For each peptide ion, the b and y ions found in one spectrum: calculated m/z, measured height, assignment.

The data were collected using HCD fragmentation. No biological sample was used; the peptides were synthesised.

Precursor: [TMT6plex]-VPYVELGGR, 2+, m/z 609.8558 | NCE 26
175.119|30 <y1>
329.239|779 <b1>
402.246|170 <y4>
445.740|40 <y8²⁺>
531.289|10 <y5>
589.355|40 <b3>
630.357|20 <y6>
688.423|40 <b4>
793.420|10 <y7>
817.466|160 <b5>
890.473|999 <y8>
930.550|50 <b6>
987.571|20 <b7>
1044.593|30 <b8>

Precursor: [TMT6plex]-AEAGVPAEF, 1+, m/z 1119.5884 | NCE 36
301.207|100 <b1>
430.250|260 <b2>
463.219|30 <y4>
501.287|250 <b3>
558.308|999 <b4>
657.377|180 <b5>
825.467|10 <b7>

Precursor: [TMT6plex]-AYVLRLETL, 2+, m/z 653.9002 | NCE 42
132.102|100 <y1>
233.150|210 <y2>
301.207|400 <b1>
362.192|20 <y3>
416.766|240 <b5²⁺>
464.271|579 <b2>
473.308|30 <b6²⁺>
537.829|150 <b7²⁺>
563.339|999 <b3>
588.353|60 <b8²⁺>
631.377|100 <y5>
676.423|300 <b4>
744.461|70 <y6>
843.530|70 <y7>
1006.593|130 <y8>

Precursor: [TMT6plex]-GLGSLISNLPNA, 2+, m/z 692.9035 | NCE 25
204.098|40 <y2>
301.151|999 <y3>
400.276|10 <b2>
414.235|60 <y4>
615.310|10 <y6>
657.413|80 <b5>
770.497|120 <b6>
857.529|40 <b7>
971.572|200 <b8>
1084.656|709 <b9>

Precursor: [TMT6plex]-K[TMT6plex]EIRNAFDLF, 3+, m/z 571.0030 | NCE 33
166.086|516 <y1>
279.170|97 <y2>
358.739|129 <b2²⁺>
493.332|32 <b4²⁺>
585.872|32 <b6²⁺>
659.406|64 <b7²⁺>
716.919|999 <b8²⁺>
773.461|226 <b9²⁺>